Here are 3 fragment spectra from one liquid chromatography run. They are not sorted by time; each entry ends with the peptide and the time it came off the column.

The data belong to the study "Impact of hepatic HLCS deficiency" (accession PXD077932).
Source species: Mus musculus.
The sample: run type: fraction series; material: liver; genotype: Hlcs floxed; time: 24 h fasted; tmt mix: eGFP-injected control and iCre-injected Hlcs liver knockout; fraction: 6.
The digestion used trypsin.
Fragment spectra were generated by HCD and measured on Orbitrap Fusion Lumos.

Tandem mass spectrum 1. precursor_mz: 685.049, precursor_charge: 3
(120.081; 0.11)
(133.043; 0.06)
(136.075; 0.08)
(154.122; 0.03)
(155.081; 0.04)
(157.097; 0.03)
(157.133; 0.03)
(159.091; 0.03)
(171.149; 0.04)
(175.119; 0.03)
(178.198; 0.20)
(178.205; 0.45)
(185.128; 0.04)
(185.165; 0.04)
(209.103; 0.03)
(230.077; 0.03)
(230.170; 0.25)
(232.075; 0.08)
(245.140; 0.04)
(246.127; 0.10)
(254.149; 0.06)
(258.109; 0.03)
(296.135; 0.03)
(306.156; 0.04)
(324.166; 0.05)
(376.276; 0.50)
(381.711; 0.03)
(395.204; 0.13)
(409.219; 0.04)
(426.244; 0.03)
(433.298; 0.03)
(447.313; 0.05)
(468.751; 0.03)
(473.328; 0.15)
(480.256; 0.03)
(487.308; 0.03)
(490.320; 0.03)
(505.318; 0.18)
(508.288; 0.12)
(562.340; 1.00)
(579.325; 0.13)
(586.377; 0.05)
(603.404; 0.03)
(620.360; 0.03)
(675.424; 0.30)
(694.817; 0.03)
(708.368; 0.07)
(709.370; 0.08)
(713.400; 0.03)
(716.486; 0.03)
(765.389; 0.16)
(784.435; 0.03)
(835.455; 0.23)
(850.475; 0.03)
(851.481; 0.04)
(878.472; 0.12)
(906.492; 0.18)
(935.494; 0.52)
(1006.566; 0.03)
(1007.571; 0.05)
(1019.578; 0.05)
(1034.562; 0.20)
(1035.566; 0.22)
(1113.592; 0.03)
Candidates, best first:
  VSHALAEGLGVIAC(+57.02)IGEK(+229.16) (confidence 0.99)
Fragment annotation:
(120.081; 0.11) <unassigned>
(133.043; 0.06) <C(cam) immonium>
(136.075; 0.08) <unassigned>
(154.122; 0.03) <unassigned>
(155.081; 0.04) <unassigned>
(157.097; 0.03) <internal-GV>
(157.133; 0.03) <internal-AL-CO>
(159.091; 0.03) <unassigned>
(171.149; 0.04) <unassigned>
(175.119; 0.03) <unassigned>
(178.198; 0.20) <unassigned>
(178.205; 0.45) <unassigned>
(185.128; 0.04) <internal-AL>
(185.165; 0.04) <unassigned>
(209.103; 0.03) <internal-HA>
(230.077; 0.03) <unassigned>
(230.170; 0.25) <intact tag>
(232.075; 0.08) <internal-AC(+57.02)>
(245.140; 0.04) <unassigned>
(246.127; 0.10) <unassigned>
(254.149; 0.06) <unassigned>
(258.109; 0.03) <internal-AEG>
(296.135; 0.03) <internal-SHA>
(306.156; 0.04) <b3-H2O>
(324.166; 0.05) <b3>
(376.276; 0.50) <y1>
(381.711; 0.03) <unassigned>
(395.204; 0.13) <b4>
(409.219; 0.04) <internal-SHAL>
(426.244; 0.03) <unassigned>
(433.298; 0.03) <unassigned>
(447.313; 0.05) <unassigned>
(468.751; 0.03) <unassigned>
(473.328; 0.15) <unassigned>
(480.256; 0.03) <unassigned>
(487.308; 0.03) <y2-H2O>
(490.320; 0.03) <unassigned>
(505.318; 0.18) <y2>
(508.288; 0.12) <b5>
(562.340; 1.00) <y3>
(579.325; 0.13) <b6>
(586.377; 0.05) <unassigned>
(603.404; 0.03) <unassigned>
(620.360; 0.03) <unassigned>
(675.424; 0.30) <y4>
(694.817; 0.03) <unassigned>
(708.368; 0.07) <b7>
(709.370; 0.08) <unassigned>
(713.400; 0.03) <unassigned>
(716.486; 0.03) <unassigned>
(765.389; 0.16) <b8>
(784.435; 0.03) <unassigned>
(835.455; 0.23) <y5>
(850.475; 0.03) <a9>
(851.481; 0.04) <unassigned>
(878.472; 0.12) <b9>
(906.492; 0.18) <y6>
(935.494; 0.52) <b10>
(1006.566; 0.03) <a11>
(1007.571; 0.05) <unassigned>
(1019.578; 0.05) <y7>
(1034.562; 0.20) <b11>
(1035.566; 0.22) <b11+i>
(1113.592; 0.03) <unassigned>
tR = 74.1 min

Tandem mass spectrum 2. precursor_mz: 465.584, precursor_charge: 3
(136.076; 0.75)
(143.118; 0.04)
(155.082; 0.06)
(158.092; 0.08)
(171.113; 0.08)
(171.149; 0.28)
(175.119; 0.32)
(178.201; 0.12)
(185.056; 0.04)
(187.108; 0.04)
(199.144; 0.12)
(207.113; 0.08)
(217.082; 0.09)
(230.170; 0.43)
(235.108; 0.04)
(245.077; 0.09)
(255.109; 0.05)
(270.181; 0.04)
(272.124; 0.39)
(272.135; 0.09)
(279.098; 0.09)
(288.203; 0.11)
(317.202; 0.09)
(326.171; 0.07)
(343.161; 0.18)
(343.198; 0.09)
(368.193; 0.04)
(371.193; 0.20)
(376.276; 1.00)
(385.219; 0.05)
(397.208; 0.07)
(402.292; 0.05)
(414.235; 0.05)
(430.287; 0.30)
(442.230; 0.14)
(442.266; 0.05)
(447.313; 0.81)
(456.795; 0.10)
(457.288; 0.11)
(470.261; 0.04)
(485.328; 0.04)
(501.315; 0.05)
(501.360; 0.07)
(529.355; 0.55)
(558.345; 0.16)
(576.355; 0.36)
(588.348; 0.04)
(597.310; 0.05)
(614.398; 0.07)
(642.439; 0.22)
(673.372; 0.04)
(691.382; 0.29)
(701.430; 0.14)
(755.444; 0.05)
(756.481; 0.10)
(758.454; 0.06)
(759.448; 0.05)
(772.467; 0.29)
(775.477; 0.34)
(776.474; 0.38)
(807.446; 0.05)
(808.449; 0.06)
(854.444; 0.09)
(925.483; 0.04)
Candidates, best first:
  VVGDVAYDEAK(+229.16) (confidence 0.99)
Fragment annotation:
(136.076; 0.75) <Y immonium>
(143.118; 0.04) <internal-VA-CO>
(155.082; 0.06) <unassigned>
(158.092; 0.08) <unassigned>
(171.113; 0.08) <internal-VA>
(171.149; 0.28) <a2>
(175.119; 0.32) <unassigned>
(178.201; 0.12) <unassigned>
(185.056; 0.04) <unassigned>
(187.108; 0.04) <unassigned>
(199.144; 0.12) <b2>
(207.113; 0.08) <internal-AY-CO>
(217.082; 0.09) <internal-DE-CO>
(230.170; 0.43) <intact tag>
(235.108; 0.04) <internal-AY>
(245.077; 0.09) <internal-DE>
(255.109; 0.05) <unassigned>
(270.181; 0.04) <unassigned>
(272.124; 0.39) <internal-VGD>
(272.135; 0.09) <unassigned>
(279.098; 0.09) <internal-YD>
(288.203; 0.11) <unassigned>
(317.202; 0.09) <unassigned>
(326.171; 0.07) <unassigned>
(343.161; 0.18) <internal-GDVA>
(343.198; 0.09) <a4>
(368.193; 0.04) <unassigned>
(371.193; 0.20) <b4>
(376.276; 1.00) <y1>
(385.219; 0.05) <unassigned>
(397.208; 0.07) <unassigned>
(402.292; 0.05) <unassigned>
(414.235; 0.05) <unassigned>
(430.287; 0.30) <y2-NH3>
(442.230; 0.14) <unassigned>
(442.266; 0.05) <a5>
(447.313; 0.81) <y2>
(456.795; 0.10) <unassigned>
(457.288; 0.11) <unassigned>
(470.261; 0.04) <b5>
(485.328; 0.04) <unassigned>
(501.315; 0.05) <unassigned>
(501.360; 0.07) <unassigned>
(529.355; 0.55) <unassigned>
(558.345; 0.16) <y3-H2O>
(576.355; 0.36) <y3>
(588.348; 0.04) <unassigned>
(597.310; 0.05) <unassigned>
(614.398; 0.07) <unassigned>
(642.439; 0.22) <unassigned>
(673.372; 0.04) <y4-H2O>
(691.382; 0.29) <y4>
(701.430; 0.14) <unassigned>
(755.444; 0.05) <unassigned>
(756.481; 0.10) <unassigned>
(758.454; 0.06) <unassigned>
(759.448; 0.05) <unassigned>
(772.467; 0.29) <unassigned>
(775.477; 0.34) <unassigned>
(776.474; 0.38) <unassigned>
(807.446; 0.05) <unassigned>
(808.449; 0.06) <unassigned>
(854.444; 0.09) <y5>
(925.483; 0.04) <y6>
tR = 38.1 min

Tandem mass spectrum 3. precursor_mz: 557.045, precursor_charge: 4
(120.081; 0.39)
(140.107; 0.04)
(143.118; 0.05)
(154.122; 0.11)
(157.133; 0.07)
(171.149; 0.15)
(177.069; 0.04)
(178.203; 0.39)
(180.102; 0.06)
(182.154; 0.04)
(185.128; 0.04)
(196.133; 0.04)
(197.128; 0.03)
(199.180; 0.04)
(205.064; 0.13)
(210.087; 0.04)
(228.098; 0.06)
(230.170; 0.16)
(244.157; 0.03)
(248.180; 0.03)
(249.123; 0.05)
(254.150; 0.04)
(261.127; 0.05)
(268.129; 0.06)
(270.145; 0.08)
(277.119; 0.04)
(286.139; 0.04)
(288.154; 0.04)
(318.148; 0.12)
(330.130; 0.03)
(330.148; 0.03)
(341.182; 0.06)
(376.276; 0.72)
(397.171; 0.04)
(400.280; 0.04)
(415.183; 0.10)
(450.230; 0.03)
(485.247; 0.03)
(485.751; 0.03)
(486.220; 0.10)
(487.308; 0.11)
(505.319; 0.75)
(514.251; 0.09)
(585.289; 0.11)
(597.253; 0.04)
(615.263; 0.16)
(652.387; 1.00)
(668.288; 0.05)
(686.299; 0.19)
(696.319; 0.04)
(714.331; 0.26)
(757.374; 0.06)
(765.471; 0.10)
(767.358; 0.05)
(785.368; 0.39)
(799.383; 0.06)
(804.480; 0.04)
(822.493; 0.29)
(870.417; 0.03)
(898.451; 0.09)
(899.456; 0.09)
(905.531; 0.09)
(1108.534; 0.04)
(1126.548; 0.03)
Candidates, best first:
  VPSTEAEALASSLM(+15.99)GLFEK(+229.16) (confidence 0.99)
Fragment annotation:
(120.081; 0.39) <F immonium>
(140.107; 0.04) <unassigned>
(143.118; 0.05) <unassigned>
(154.122; 0.11) <unassigned>
(157.133; 0.07) <internal-AL-CO>
(171.149; 0.15) <unassigned>
(177.069; 0.04) <internal-M(+15.99)G-CO>
(178.203; 0.39) <unassigned>
(180.102; 0.06) <unassigned>
(182.154; 0.04) <unassigned>
(185.128; 0.04) <internal-AL>
(196.133; 0.04) <unassigned>
(197.128; 0.03) <b2>
(199.180; 0.04) <unassigned>
(205.064; 0.13) <internal-M(+15.99)G>
(210.087; 0.04) <unassigned>
(228.098; 0.06) <unassigned>
(230.170; 0.16) <intact tag>
(244.157; 0.03) <y2-H2O^2>
(248.180; 0.03) <unassigned>
(249.123; 0.05) <internal-FE-CO>
(254.150; 0.04) <unassigned>
(261.127; 0.05) <internal-LM(+15.99)>
(268.129; 0.06) <internal-PST-H2O>
(270.145; 0.08) <internal-SSL-H2O>
(277.119; 0.04) <internal-FE>
(286.139; 0.04) <internal-PST>
(288.154; 0.04) <internal-SSL>
(318.148; 0.12) <internal-LM(+15.99)G>
(330.130; 0.03) <internal-EAE>
(330.148; 0.03) <unassigned>
(341.182; 0.06) <unassigned>
(376.276; 0.72) <y1>
(397.171; 0.04) <unassigned>
(400.280; 0.04) <unassigned>
(415.183; 0.10) <internal-PSTE>
(450.230; 0.03) <unassigned>
(485.247; 0.03) <unassigned>
(485.751; 0.03) <unassigned>
(486.220; 0.10) <internal-PSTEA>
(487.308; 0.11) <y2-H2O>
(505.319; 0.75) <y2>
(514.251; 0.09) <b5>
(585.289; 0.11) <b6>
(597.253; 0.04) <unassigned>
(615.263; 0.16) <internal-PSTEAE>
(652.387; 1.00) <y3>
(668.288; 0.05) <unassigned>
(686.299; 0.19) <unassigned>
(696.319; 0.04) <b7-H2O>
(714.331; 0.26) <b7>
(757.374; 0.06) <a8>
(765.471; 0.10) <y4>
(767.358; 0.05) <b8-H2O>
(785.368; 0.39) <b8>
(799.383; 0.06) <unassigned>
(804.480; 0.04) <y5-H2O>
(822.493; 0.29) <y5>
(870.417; 0.03) <unassigned>
(898.451; 0.09) <b9>
(899.456; 0.09) <b9+i>
(905.531; 0.09) <y6-CH4SO>
(1108.534; 0.04) <unassigned>
(1126.548; 0.03) <unassigned>
tR = 78.1 min